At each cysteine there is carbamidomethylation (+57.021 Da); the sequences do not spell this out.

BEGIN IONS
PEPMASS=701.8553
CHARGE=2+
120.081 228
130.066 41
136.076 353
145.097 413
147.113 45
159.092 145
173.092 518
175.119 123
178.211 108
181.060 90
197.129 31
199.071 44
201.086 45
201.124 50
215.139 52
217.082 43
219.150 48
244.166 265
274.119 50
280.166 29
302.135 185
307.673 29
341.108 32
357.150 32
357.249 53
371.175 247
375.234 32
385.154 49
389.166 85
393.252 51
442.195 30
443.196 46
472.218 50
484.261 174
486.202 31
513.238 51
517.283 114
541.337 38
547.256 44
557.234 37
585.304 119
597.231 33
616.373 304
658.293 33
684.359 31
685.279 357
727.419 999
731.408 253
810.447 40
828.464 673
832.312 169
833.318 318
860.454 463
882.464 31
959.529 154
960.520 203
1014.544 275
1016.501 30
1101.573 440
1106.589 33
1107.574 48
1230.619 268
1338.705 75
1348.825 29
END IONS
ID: TAESWTPICLPK (secure)
Modifications: only the fixed ones; Elemental formula: C63H99N15O19S; Calculated mass: 1401.6962 Da; Matched intensity: 55%; Bond coverage: 9 of 11; Order not shown by the fragments: T1-A2, P7-I8
Labelled peaks: a2 145.097, y1 147.113, Imm-W 159.092, b2 173.092, int ES-18 199.071, int AE 201.086, int ES 217.082, y2 244.166, int SW 274.119, b3 302.135, y3 357.249, int PIC 371.175, b4 389.166, int SWTP 472.218, int PICL 484.261, y4 517.283, b5-18 557.234, y6 727.419, y7-18 810.447, y7 828.464, y8 1014.544, y9 1101.573, y10 1230.619

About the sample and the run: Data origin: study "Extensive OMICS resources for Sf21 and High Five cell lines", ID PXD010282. Species listed for the study: Spodoptera frugiperda and Trichoplusia ni. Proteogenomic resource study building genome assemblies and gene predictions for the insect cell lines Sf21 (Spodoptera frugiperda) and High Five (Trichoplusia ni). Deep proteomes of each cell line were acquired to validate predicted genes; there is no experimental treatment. The sample: strain: High Five; material: cells; extract: tryptic peptides, high pH reversed-phase prefractionated; method: MaxQuant Andromeda peak list, HCD FTMS. The peptides result from digestion with trypsin. Fragment m/z values are singly charged equivalents where a charge could be assigned, and as recorded otherwise.